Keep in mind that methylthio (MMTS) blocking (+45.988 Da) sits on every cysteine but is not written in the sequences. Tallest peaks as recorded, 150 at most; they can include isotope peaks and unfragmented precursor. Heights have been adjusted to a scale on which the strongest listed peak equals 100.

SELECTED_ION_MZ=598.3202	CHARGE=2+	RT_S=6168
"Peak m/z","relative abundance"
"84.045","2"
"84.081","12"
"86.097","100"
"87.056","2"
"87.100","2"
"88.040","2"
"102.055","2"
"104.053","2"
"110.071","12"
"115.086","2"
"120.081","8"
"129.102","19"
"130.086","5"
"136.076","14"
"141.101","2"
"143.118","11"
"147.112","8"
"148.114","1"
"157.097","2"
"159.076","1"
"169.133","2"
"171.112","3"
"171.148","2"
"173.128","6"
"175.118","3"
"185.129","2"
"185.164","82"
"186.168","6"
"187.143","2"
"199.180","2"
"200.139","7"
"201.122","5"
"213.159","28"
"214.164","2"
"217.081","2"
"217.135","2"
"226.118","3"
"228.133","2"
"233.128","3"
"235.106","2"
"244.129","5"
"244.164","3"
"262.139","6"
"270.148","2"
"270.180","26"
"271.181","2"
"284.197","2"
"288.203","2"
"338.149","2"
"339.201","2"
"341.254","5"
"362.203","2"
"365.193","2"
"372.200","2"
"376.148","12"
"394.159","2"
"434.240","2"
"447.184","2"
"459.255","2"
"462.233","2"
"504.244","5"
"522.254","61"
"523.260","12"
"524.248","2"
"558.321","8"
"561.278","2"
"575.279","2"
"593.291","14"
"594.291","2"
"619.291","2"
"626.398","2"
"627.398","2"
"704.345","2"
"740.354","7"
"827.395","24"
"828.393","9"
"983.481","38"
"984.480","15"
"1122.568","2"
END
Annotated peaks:
84.081,immonium K-NH3
86.097,immonium L/I
87.100,immonium L/I M+1
88.040,immonium D
120.081,immonium F
129.102,y1-H2O
130.086,y1-NH3
136.076,immonium Y
143.118,internal IG-CO
147.112,y1
148.114,y1 M+1
157.097,internal GV
171.112,internal IG
185.164,a2
186.168,a2 M+1
213.159,b2
214.164,b2 M+1
235.106,internal SF
244.129,y2-H2O
262.139,y2
270.180,b3
271.181,b3 M+1
376.148,internal PYD
447.184,internal APYD
504.244,y4-H2O
522.254,y4
523.260,y4 M+1
575.279,y5-H2O
593.291,y5
594.291,y5 M+1
740.354,y6
827.395,y7
828.393,y7 M+1
983.481,y9
984.480,y9 M+1
Interpretation: VIGVSFAPYDK (almost certain, 99%)
Modified residues: none
Mass error: -2.2 ppm
Backbone bonds with an ion: 8 of 10
Protein: tRNA ligase (TRL1, P09880)
Residues: 486-496
Protein's organism: Saccharomyces cerevisiae
Precursor neutral mass: 1194.626 Da
Residues the ladder does not order: V1-I2, P8-Y9

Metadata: Sample species: Saccharomyces cerevisiae. Recorded for this sample: material: whole cell lysate, affinity pulldown eluate; medium: YPD; time: mid-exponential phase. The sample was digested using trypsin. Measurements were performed with Q Exactive as the instrument.